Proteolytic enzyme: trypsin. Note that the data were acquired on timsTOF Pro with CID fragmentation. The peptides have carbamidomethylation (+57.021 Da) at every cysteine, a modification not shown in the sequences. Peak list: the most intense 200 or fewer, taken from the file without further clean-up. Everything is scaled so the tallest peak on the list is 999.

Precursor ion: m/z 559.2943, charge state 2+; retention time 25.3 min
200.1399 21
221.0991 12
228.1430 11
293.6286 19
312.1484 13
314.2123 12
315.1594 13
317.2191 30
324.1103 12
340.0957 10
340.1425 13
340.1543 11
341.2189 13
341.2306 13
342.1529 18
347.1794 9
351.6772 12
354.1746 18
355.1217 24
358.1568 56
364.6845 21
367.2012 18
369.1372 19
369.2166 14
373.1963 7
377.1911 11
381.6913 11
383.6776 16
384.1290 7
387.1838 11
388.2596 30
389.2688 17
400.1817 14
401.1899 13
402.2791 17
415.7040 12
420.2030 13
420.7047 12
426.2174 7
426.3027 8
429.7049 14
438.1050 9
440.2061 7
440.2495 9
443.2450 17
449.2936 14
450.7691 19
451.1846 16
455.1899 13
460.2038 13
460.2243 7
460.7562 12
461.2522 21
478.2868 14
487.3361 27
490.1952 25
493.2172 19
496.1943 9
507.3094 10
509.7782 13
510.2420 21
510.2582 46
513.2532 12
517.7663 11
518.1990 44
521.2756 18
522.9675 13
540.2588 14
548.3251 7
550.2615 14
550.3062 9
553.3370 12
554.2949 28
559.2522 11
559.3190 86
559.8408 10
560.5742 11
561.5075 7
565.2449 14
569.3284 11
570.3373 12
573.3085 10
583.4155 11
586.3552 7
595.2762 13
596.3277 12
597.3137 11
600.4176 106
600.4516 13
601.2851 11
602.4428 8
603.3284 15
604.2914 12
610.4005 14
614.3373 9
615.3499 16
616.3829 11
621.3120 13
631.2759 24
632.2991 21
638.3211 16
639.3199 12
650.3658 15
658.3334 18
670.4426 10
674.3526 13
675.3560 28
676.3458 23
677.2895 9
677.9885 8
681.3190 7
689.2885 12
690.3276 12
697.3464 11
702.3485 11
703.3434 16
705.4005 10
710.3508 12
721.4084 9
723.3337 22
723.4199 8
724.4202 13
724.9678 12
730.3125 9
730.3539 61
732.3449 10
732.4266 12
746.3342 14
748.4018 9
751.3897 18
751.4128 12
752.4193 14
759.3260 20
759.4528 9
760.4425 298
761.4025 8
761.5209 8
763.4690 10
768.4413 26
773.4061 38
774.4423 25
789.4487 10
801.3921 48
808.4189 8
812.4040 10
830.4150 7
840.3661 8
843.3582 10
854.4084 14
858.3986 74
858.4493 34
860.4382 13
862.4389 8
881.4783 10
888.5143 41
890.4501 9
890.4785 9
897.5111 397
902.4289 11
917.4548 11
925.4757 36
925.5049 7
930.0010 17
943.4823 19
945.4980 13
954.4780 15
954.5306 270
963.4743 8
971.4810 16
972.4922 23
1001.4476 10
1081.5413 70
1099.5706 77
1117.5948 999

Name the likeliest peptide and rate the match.
1. YGHCLVAGLK (confidence 99%)

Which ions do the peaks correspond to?
317.2191 [y3]; 340.1425 [b3-18]; 355.1217 [internal-GHC]; 358.1568 [b3]; 373.1963 [internal-CLV]; 388.2596 [y4]; 401.1899 [b7^2]; 429.7049 [b8^2]; 487.3361 [y5]; 510.2582 [internal-HCLV]; 550.3062 [p-18^2]; 600.4176 [y6]; 631.2759 [b5]; 702.3485 [a6]; 730.3539 [b6]; 760.4425 [y7]; 801.3921 [b7]; 858.3986 [b8]; 897.5111 [y8]; 954.5306 [y9]; 971.4810 [b9]; 1117.5948 [p]